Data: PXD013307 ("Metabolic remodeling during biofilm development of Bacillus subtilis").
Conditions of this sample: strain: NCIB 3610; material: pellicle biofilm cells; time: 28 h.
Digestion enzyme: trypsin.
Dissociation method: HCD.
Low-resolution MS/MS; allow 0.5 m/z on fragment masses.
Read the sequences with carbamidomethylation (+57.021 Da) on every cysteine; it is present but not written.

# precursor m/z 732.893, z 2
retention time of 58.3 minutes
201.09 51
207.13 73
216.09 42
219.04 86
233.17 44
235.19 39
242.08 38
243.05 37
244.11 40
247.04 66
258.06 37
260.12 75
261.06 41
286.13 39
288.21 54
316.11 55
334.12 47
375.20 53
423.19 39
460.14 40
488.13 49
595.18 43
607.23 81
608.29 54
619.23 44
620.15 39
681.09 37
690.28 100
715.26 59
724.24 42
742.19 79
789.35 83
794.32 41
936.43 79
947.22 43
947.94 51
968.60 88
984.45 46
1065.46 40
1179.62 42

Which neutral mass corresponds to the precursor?
The calculation (m/z − 1.00728) × 2 returns 1463.771 Da.

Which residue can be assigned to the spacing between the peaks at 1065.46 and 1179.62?
The match is asparagine (N): gap 114.16, residue mass 114.04.

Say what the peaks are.
260.12 = y2+ +LK | 375.20 = y3+ +D | 488.13 = y4+ +L | 619.23 = y5+ +M | 690.28 = y6+ +A | 789.35 = y7+ +V | 936.43 = y8+ +F | 1065.46 = y9+ +E | 1179.62 = y10+ +N | 286.13 = b3+ +LAT | 242.08 = y2-H2O+ | 258.06 = a3+

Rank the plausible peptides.
LATNEFVAMLDLK
Match confidence: secure, 99%